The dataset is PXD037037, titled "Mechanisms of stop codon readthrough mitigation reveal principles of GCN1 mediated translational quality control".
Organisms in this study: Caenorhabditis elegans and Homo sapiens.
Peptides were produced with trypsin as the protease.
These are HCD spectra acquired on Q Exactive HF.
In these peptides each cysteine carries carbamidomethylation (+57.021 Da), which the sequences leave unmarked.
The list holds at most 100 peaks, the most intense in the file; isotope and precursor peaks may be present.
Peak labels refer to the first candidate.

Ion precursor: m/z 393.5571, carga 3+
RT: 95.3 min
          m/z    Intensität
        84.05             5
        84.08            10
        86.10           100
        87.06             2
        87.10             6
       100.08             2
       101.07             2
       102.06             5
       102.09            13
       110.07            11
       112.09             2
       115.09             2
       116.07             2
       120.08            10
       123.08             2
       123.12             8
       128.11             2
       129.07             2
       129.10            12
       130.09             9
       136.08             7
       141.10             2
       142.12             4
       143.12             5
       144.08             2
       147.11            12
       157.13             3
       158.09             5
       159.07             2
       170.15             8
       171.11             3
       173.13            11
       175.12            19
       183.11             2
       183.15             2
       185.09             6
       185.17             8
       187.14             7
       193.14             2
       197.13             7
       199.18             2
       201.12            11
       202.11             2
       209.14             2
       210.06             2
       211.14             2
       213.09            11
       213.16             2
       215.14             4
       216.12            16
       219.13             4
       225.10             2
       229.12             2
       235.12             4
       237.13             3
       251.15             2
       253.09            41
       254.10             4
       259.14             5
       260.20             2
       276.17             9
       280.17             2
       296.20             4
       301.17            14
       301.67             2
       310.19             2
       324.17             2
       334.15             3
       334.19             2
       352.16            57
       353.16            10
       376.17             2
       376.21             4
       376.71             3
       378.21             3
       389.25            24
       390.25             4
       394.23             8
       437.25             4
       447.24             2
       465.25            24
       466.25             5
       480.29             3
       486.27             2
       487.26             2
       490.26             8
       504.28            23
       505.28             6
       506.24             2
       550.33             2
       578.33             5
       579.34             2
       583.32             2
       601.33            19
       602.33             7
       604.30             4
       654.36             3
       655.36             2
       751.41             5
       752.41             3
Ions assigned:
86.10,imm L/I
87.10,imm L/I isotope
110.07,imm H
112.09,imm R-NH3
158.09,y1-NH3
175.12,y1
183.15,int. LP-CO
185.09,int. PD-CO
185.17,int. VI-CO
187.14,int. LT-CO
197.13,int. LT-H2O
201.12,int. DL-CO
209.14,int. HV-CO
211.14,int. LP
213.09,int. PD
213.16,int. VI
215.14,int. LT
225.10,a2
229.12,int. DL
237.13,int. HV
253.09,b2
254.10,b2 isotope
259.14,y2-NH3
276.17,y2
301.17,y5^2+
301.67,y5^2+ isotope
324.17,a3
334.15,b3-H2O
352.16,b3
353.16,b3 isotope
389.25,y3
390.25,y3 isotope
437.25,a4
447.24,b4-H2O
465.25,b4
466.25,b4 isotope
486.27,y4-H2O
487.26,y4-NH3
504.28,y4
505.28,y4 isotope
550.33,a5
578.33,b5
583.32,y5-H2O
601.33,y5
602.33,y5 isotope
Call: DHVILPDLTR (99%)
Modifications: none | Molecular formula: C52H87N15O16 | Calculated mass: 1177.6455 Da | Precursor mass error: +3.3 ppm | Share of listed intensity explained: 67% | Bond coverage: 8 of 9 | Taxon: Caenorhabditis elegans | Order taken from the database: D1-H2